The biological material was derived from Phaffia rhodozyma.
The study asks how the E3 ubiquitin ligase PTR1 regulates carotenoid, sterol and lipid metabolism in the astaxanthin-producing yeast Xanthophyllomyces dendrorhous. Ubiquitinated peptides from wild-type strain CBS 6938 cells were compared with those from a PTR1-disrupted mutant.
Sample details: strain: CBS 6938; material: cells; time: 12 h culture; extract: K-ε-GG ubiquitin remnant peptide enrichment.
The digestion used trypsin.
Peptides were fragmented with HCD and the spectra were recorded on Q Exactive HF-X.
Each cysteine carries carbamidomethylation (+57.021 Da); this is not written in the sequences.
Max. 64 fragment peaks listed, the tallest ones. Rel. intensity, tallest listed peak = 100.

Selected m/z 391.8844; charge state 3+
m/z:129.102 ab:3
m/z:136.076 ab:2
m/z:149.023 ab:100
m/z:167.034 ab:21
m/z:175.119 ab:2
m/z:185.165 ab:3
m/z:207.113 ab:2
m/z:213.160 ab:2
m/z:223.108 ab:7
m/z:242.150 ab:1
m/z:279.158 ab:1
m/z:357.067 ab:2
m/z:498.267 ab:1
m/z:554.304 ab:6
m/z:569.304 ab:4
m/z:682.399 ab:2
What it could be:
* SYLQKPNPAR (confidence 90%)
Mods: none
Monoisotopic mass: 1172.6302 Da
Share of listed intensity explained: 11%
Backbone bonds with an ion: 3 of 9
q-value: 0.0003
Observed mass: 1172.631 Da
Residues the ladder does not order: S1-Q4, P6-A9
Fragment assignments: 223.108 is a2 | 554.304 is y5 | 175.119 is y1 | 136.076 is immonium Y | 682.399 is y6